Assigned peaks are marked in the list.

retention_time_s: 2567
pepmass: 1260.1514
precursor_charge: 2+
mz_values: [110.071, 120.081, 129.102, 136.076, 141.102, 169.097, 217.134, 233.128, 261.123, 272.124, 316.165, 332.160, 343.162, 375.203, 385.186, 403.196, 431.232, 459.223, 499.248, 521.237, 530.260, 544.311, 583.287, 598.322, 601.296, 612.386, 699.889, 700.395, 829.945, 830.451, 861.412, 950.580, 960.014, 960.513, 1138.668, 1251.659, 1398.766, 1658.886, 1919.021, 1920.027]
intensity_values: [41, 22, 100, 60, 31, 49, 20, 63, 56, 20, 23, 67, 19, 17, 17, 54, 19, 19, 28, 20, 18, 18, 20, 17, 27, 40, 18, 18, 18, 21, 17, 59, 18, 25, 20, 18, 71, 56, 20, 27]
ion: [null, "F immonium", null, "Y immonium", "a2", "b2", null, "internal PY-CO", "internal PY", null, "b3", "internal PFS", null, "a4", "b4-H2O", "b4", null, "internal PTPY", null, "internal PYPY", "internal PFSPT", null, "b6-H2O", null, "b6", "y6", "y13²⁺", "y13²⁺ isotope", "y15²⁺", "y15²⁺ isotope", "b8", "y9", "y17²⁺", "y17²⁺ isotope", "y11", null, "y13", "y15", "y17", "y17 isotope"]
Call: APFSPTPYPYPYSTPIQPVVRAA
Reliability: high
Chemical formula: C121H175N27O32; Monoisotopic mass: 2518.2896 Da; Bond coverage: 9 of 22; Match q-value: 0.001; From protein: Endocuticle structural glycoprotein SgAbd-9-like (LOC103507705, A0A3Q0IPQ4); Taxon: Diaphorina citri; Observed mass: 2518.288 Da

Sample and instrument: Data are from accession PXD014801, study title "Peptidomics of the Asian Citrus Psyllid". Source species: Diaphorina citri. No enzymatic digestion preceded the measurement of these peptides. The data come from Orbitrap Fusion Lumos.